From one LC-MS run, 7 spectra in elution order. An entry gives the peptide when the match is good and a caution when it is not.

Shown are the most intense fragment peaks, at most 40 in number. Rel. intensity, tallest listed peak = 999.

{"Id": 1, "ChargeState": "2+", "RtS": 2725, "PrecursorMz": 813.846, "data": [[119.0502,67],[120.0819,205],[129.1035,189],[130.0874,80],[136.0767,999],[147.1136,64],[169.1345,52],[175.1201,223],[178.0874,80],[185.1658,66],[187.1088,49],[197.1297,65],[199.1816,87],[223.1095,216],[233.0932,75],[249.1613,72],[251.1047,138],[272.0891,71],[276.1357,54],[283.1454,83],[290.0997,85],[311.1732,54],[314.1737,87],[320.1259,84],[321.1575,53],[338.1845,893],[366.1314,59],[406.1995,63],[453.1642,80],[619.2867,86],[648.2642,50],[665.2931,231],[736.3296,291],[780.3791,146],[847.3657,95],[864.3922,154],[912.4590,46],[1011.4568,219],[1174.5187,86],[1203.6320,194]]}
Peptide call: YSSDYFQAPS(+27.99)DYR (confidence 0.85)
Labelled peaks: 136.08 [immonium Y], 338.18 [y2], 736.33 [y6], 665.29 [y5], 175.12 [y1], 1011.46 [y8], 223.11 [a2], 120.08 [immonium F], 864.39 [y7], 251.10 [b2], 847.37 [y7-NH3], 1174.52 [y9], 290.10 [int(SSD)], 320.13 [b3-H2O], 453.16 [b4], 233.09 [b2-H2O], 272.09 [int(SSD-H2O)], 366.13 [int(SDY)], 276.14 [int(FQ)], 321.16 [y2-NH3], 648.26 [y5-NH3]

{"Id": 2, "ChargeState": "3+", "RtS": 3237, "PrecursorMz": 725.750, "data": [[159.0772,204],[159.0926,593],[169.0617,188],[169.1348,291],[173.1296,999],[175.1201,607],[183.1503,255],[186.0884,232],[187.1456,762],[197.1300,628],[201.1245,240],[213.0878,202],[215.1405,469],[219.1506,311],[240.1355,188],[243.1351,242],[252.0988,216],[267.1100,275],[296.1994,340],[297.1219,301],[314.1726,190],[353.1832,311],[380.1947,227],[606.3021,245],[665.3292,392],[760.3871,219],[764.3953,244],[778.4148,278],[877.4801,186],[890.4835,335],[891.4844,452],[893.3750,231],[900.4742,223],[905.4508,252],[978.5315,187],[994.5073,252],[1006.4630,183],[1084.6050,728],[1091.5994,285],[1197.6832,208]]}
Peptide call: ITVVDALHEIPVKK(+57.02)GEGAEL (confidence 0.20); ITVVDALHEIPVKKGE(+57.02)GAEL (confidence 0.15)
Labelled peaks, assuming the first: 187.15 [a2], 1084.61 [y10], 197.13 [b2-H2O], 215.14 [b2], 296.20 [b3-H2O], 243.14 [y2-H2O], 380.19 [int(LHE)], 760.39 [y7], 1197.68 [y11], 314.17 [y3-H2O], 978.53 [b9]

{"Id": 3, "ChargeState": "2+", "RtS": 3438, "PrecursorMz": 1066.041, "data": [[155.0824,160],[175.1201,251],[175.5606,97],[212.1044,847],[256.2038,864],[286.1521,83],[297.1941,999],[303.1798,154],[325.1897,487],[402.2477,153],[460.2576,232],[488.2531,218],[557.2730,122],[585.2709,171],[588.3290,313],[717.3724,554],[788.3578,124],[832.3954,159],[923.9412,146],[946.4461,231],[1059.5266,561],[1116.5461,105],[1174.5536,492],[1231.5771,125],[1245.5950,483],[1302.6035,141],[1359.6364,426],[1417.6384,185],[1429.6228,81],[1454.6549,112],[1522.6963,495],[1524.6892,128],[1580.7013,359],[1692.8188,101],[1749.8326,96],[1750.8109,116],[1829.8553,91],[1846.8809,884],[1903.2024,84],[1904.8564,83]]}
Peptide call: IIPGGIYD(+57.02)ADLNDEWVQR (confidence 0.60); IIPGGIYDAD(+57.02)LNDEWVQR (confidence 0.10)
Labelled peaks, assuming the first: 212.10 [int(PGG)], 1059.53 [y8], 717.37 [y5], 1174.55 [y9], 325.19 [int(IPGG)], 1245.60 [y10], 1580.70 [y12], 588.33 [y4], 175.12 [y1], 946.45 [y7], 488.25 [int(PGGIY)], 1417.64 [y11], 832.40 [y6], 303.18 [y2], 402.25 [y3], 1750.81 [y14], 286.15 [y2-NH3]

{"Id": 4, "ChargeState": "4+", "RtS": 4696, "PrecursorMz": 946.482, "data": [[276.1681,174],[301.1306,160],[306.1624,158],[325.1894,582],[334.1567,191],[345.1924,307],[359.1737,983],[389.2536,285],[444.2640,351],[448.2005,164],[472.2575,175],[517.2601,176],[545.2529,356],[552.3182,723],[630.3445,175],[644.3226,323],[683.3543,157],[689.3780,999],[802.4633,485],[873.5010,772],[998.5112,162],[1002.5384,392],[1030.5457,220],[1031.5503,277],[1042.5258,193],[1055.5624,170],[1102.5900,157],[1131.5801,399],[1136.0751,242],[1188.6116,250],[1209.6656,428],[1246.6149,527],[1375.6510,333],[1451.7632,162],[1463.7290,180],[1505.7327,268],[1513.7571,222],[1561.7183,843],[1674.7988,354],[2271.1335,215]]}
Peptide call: IPNFWVTTFVNH(+57.02)PQVSALLGEEDEEALHYLTR (confidence 0.55)
Labelled peaks: 689.38 [y5], 359.17 [int(PNF)], 1561.72 [y13], 873.50 [y7], 552.32 [y4], 325.19 [b3], 1246.61 [y10], 802.46 [y6], 1131.58 [y9], 1002.54 [y8], 545.25 [int(PNFW)], 1674.80 [y14], 444.26 [a4], 1375.65 [y11], 644.32 [int(PNFWV)], 345.19 [y5++], 389.25 [y3], 1188.61 [b10-NH3], 1513.76 [b12], 1042.53 [y27+++], 334.16 [int(FW)], 472.26 [b4], 276.17 [y2], 448.20 [int(NFW)], 998.51 [b17++], 301.13 [int(HY)], 306.16 [int(FW-CO)], 1102.59 [b19-H2O++]

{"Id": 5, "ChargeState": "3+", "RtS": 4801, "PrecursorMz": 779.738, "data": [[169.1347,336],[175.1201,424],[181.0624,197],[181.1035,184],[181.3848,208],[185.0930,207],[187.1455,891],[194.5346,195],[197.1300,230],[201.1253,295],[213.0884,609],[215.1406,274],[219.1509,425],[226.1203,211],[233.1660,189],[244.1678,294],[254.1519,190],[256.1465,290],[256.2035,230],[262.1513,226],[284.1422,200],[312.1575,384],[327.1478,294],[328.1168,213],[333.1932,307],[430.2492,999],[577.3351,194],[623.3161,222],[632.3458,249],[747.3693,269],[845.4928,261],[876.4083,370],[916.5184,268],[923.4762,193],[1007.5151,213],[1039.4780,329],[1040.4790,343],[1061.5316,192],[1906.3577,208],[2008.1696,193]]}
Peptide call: FVASWALLPDVVYEDTTPWK (confidence 0.90)
Labelled peaks: 430.25 [y3], 219.15 [a2], 312.16 [int(PDV)], 876.41 [y7], 1040.48 [y8 isotope], 1039.48 [y8], 333.19 [y2], 747.37 [y6], 632.35 [y5]

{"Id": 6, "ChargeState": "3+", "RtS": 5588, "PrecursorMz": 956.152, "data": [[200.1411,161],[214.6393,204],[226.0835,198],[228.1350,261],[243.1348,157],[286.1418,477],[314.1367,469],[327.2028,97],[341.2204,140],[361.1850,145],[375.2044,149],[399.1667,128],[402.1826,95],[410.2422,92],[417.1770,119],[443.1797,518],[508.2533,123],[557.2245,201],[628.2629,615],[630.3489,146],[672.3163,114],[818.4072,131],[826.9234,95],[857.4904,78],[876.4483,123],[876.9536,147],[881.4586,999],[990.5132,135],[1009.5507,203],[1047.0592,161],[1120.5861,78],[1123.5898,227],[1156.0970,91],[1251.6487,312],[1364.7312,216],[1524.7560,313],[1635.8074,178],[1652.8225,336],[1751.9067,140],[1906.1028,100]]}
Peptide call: (+27.99)-GDLENAFLNLVQC(+57.02)IQNKPLYFADR (confidence 0.90)
Labelled peaks: 881.46 [y7], 628.26 [b6], 443.18 [b4], 286.14 [a3], 314.14 [b3], 1652.82 [y13], 1524.76 [y12], 1251.65 [y10], 228.14 [int(LN)], 1123.59 [y9], 1364.73 [y11], 1009.55 [y8], 557.22 [b5], 1635.81 [y13-NH3], 200.14 [int(LN-CO)], 243.13 [int(LE)], 375.20 [int(FLN)], 876.95 [y14++ isotope], 361.19 [y3], 341.22 [int(LNL)], 1751.91 [y14], 818.41 [y13-NH3++], 876.45 [y14++], 508.25 [y4], 327.20 [int(NLV)], 826.92 [y13++], 402.18 [int(QC(+57.02)I)]

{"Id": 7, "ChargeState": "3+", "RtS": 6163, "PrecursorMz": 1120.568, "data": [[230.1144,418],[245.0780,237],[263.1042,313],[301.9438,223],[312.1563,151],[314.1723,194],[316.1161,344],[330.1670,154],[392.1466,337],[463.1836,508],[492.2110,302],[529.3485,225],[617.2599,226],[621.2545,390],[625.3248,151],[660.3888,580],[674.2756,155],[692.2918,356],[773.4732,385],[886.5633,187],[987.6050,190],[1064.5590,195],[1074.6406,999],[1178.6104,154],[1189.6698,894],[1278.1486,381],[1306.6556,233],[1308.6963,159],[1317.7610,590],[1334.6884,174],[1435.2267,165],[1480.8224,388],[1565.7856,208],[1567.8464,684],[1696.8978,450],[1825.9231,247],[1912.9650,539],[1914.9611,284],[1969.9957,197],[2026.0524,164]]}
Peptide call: (+57.02)-TAFDEAIAELDTLSEESYKDSTLIMQLLR (confidence 0.60)
Labelled peaks: 1074.64 [y9], 1189.67 [y10], 1567.85 [y13], 1317.76 [y11], 660.39 [y5], 1912.97 [y16], 463.18 [int(AFDE)], 1696.90 [y14], 230.11 [b2], 621.25 [b5], 1480.82 [y12], 773.47 [y6], 1278.15 [y22++], 692.29 [b6], 316.12 [int(DEA)], 392.15 [int(FDE)], 263.10 [int(FD)], 492.21 [b4], 245.08 [int(DE)], 529.35 [y4], 1565.79 [y27++], 314.17 [int(EAI)], 987.61 [y8], 886.56 [y7], 1334.69 [y23++], 2026.05 [y17], 674.28 [b6-H2O], 330.17 [int(LDT)], 312.16 [int(LDT-H2O)]

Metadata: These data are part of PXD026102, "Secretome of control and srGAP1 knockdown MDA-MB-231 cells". Taxonomy: Homo sapiens. Conditioned medium collected after 48 h, concentrated and buffer-exchanged, then TCA/acetone precipitated, reduced, alkylated and trypsin digested, with C18 desalting; nanoLC C18 120-min gradient, Q Exactive HF, data-dependent top-20 HCD. The sample: strain: MDA-MB-231; material: conditioned medium (secretome); health: breast cancer; time: 48 h conditioning. Enzyme: trypsin. Measured on Q Exactive HF.